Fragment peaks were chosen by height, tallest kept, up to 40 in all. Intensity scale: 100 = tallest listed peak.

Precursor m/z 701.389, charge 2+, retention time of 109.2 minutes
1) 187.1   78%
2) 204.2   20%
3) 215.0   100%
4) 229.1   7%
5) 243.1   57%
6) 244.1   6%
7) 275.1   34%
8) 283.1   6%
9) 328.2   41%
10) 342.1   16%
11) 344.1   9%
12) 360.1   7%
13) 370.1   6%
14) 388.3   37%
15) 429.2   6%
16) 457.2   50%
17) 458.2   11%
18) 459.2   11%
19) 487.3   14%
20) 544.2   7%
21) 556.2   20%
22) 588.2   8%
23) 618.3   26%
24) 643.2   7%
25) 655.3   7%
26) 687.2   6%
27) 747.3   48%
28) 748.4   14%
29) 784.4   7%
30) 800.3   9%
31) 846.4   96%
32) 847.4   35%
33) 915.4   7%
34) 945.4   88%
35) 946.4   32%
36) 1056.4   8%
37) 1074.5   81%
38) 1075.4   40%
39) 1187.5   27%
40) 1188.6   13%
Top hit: DVIEVVEMVLAGK
Estimated probability: 0.99
Molecular formula: C62H108N14O20S
Backbone bonds with an ion: 10 of 12
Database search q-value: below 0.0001
Species: Filifactor alocis
Assigned peaks: y2 (204.2), y3 (275.1), y4 (388.3), y5 (487.3), y6 (618.3), y7 (747.3), y8 (846.4), y9 (945.4), y10 (1074.5), y11 (1187.5), b2 (215.0), b3 (328.2), b4 (457.2), b5 (556.2), b6 (655.3), b7 (784.4), b8 (915.4), y4-H2O (370.1), y10-H2O (1056.4), a2 (187.1), a4 (429.2), b4 M+1 (458.2), y7 M+1 (748.4), y8 M+1 (847.4), y9 M+1 (946.4), y10 M+1 (1075.4), y11 M+1 (1188.6)

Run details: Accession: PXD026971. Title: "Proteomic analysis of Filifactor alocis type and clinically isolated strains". The analysed material came from Filifactor alocis. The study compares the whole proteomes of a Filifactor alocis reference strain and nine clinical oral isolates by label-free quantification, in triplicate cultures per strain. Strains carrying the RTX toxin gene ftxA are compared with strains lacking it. Recorded for this sample: material: cells; medium: fastidious anaerobe agar; time: 3 days; extract: tryptic digest (PreOmics iST). Protein digestion was performed with trypsin. Spectra were recorded on Orbitrap Fusion using HCD fragmentation. Fragments were measured at unit resolution, so match them within 0.5 m/z.